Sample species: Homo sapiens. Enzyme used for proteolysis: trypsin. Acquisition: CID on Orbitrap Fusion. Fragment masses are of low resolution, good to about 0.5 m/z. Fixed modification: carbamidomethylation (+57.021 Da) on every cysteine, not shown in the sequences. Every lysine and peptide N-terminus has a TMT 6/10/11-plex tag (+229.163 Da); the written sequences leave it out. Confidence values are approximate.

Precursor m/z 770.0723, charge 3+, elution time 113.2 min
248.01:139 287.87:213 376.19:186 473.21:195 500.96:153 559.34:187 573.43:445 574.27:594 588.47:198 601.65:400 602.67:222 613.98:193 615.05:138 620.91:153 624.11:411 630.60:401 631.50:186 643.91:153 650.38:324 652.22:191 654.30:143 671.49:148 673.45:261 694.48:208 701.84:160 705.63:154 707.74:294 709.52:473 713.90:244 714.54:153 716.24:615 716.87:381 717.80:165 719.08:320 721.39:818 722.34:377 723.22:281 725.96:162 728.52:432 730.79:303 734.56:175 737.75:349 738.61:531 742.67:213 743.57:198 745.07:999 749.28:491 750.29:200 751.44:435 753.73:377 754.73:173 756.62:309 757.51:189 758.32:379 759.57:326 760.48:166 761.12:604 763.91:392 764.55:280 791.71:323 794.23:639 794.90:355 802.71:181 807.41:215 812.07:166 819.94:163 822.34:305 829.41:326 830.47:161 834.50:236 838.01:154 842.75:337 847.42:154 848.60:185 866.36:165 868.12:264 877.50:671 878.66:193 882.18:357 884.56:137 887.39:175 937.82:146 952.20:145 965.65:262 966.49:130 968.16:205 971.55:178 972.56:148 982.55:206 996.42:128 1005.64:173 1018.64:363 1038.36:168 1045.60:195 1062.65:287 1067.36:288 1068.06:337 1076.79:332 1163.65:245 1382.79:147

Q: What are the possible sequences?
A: RYNVYGYTGQGVFSNVVR [very high, 99%]

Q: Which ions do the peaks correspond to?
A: 574.27 -> y5; 287.87 -> y5 2+; 721.39 -> y6; 877.50 -> y8; 1005.64 -> y9; 1062.65 -> y10; 1163.65 -> y11; 982.55 -> b6; 624.11 -> b8 2+; 652.22 -> b9 2+; 716.24 -> b10 2+; 745.07 -> b11 2+; 794.23 -> b12 2+; 868.12 -> b13 2+; 722.34 -> y6 isotope; 878.66 -> y8 isotope

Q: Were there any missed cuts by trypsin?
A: The missed-cleavage count is 1, with no cut after R1.

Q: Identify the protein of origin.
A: Serine/threonine-protein kinase PRP4 homolog (PRP4K, Q13523), residues 686 to 703.

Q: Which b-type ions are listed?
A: b6, b8, b9, b10, b11, b12 and b13.

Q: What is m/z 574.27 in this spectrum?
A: m/z: 574.27 | Ion: y5 | Description: the last 5 residues (SNVVR), charge 1+